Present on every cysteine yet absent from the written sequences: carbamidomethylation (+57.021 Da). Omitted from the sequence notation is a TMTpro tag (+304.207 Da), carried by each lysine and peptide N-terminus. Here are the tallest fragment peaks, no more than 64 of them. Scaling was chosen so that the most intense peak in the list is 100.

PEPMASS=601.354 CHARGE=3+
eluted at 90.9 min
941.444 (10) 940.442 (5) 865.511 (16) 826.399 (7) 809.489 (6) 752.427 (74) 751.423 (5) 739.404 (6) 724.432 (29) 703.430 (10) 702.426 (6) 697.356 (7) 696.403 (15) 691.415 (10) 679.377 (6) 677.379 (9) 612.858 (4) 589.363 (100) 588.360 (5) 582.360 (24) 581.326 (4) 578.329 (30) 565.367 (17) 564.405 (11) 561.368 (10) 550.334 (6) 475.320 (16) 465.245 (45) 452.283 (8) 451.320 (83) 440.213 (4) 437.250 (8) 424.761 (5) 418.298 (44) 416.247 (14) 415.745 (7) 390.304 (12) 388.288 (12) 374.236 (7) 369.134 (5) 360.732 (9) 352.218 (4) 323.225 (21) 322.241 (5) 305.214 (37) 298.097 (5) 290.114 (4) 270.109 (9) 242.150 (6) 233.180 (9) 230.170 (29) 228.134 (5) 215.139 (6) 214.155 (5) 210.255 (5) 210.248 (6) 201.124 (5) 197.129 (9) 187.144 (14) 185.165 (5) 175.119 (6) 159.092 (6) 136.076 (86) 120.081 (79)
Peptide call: IGNYLQLNMK
Est. probability: 0.99
Formula: C69[13C]14H138N16[15N]4O21S
Monoisotopic mass: 1801.0417 Da
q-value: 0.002
Observed mass: 1801.040 Da
Order not shown by the fragments: none
Peaks accounted for: immonium Y (136.08) | internal LQ-CO (214.16) | internal LN (228.13) | internal LQ (242.15) | whole tag (305.21) | a1 (390.30) | b1 (418.30) | y1 (451.32) | b2 (475.32) | a3 (561.37) | y2 (582.36) | b3 (589.36) | y3-NH3 (679.38) | y3 (696.40) | a4 (724.43) | b4 (752.43) | y4 (809.49) | b5 (865.51)

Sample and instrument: The sample was sourced from Rattus norvegicus. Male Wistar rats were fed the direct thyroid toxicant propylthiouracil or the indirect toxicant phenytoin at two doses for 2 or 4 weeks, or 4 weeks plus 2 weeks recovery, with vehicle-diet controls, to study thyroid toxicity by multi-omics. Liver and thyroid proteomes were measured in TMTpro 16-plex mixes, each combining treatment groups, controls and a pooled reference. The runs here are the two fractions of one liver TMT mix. Proteolytic enzyme: trypsin. The fragmentation method was HCD, and the measurements were made on Q Exactive HF.